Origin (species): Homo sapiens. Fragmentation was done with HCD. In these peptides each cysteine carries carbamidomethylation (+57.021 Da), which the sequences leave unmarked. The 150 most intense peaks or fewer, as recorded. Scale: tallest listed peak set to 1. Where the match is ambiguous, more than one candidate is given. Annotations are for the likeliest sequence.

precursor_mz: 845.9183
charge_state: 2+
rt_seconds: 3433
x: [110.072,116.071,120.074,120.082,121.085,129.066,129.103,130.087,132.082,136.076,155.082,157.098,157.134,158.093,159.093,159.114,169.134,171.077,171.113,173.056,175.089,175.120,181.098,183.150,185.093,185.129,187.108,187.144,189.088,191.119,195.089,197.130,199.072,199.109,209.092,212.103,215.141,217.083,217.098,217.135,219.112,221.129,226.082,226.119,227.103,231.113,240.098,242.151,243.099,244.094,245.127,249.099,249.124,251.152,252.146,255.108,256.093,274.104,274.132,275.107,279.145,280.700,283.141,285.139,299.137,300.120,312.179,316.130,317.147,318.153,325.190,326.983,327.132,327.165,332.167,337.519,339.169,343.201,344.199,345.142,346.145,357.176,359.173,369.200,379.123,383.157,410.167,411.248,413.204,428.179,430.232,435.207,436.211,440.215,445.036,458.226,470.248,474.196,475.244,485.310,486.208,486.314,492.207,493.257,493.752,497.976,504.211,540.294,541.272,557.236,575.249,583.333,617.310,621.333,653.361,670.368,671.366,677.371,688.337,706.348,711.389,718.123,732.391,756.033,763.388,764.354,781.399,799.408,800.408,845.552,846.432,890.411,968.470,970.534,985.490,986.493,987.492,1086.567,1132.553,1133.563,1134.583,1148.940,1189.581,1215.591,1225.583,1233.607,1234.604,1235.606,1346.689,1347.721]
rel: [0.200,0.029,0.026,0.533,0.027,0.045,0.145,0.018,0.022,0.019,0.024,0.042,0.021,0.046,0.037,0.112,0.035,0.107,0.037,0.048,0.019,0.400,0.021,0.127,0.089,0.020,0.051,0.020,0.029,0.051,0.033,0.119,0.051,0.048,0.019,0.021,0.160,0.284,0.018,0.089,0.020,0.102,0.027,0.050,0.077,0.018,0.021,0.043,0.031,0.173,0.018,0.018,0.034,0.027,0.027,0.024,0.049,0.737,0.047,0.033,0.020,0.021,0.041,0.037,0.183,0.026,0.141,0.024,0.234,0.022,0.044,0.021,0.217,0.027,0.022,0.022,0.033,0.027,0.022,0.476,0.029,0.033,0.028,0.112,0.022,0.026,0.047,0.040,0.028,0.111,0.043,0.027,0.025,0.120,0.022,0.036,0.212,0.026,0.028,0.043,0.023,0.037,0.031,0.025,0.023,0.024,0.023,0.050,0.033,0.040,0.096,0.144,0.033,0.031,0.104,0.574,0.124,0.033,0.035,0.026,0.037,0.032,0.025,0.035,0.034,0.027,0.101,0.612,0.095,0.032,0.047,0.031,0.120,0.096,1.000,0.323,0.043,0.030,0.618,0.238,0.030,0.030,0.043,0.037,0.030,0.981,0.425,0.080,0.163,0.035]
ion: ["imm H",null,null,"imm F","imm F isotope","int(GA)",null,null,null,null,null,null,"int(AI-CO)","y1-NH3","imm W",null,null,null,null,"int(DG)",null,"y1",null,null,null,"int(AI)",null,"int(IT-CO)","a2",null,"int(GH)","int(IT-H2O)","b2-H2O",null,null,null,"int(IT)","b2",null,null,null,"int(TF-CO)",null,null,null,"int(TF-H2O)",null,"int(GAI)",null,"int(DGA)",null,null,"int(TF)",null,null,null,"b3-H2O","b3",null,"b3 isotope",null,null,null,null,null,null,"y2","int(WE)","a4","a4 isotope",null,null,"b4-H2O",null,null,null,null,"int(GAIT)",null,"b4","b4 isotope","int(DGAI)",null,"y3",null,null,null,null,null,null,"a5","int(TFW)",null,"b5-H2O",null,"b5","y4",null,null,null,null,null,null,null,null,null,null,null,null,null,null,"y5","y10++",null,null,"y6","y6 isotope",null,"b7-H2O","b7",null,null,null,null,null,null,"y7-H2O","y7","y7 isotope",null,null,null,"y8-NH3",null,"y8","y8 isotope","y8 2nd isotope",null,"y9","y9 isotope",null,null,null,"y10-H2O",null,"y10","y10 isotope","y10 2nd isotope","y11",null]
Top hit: TDGAITFWESLTGHR - secure
Chemical formula: C75H111N21O24; Cleavages seen: 13 of 14; Protein: Centrosomal protein of 76 kDa (CEP76, Q8TAP6); Location: 416-430; Neutral mass: 1689.822 Da